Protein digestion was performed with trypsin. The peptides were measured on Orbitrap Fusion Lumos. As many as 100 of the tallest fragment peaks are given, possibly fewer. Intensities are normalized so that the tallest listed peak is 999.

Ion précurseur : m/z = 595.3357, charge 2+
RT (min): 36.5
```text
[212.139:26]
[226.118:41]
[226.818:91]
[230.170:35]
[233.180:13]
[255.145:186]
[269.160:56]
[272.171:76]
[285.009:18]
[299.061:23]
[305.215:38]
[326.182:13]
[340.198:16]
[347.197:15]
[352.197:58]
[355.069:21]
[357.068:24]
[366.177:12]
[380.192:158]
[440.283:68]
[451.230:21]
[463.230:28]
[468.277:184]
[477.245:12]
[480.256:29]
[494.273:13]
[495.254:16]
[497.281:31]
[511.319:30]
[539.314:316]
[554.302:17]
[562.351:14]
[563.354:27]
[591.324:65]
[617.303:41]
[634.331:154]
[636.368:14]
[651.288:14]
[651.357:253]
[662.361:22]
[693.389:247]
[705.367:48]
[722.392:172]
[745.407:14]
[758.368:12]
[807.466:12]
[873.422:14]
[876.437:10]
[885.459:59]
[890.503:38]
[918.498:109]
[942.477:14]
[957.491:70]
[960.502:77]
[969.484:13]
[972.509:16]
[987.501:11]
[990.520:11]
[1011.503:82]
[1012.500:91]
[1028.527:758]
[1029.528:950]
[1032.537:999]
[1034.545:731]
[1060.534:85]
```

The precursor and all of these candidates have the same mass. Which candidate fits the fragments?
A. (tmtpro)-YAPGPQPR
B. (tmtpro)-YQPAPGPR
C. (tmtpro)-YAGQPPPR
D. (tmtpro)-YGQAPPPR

Option A: (tmtpro)-YAPGPQPR. Tally of matched b and y ions: 11 for A, 6 for B, 7 for C and 5 for D.

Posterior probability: 99%
Assignments:
APG internal: 226.118
y2-NH3: 255.145
y2: 272.171
whole tag: 305.215
y6++: 326.182
PGPQ internal: 380.192
a1: 440.283
b1: 468.277
PGPQP internal: 477.245
y4-NH3: 480.256
y4: 497.281
a2: 511.319
b2: 539.314
y5: 554.302
y6-NH3: 634.331
b3: 636.368
y6: 651.357
b4: 693.389
y7-NH3: 705.367
y7: 722.392
a6: 890.503
b6: 918.498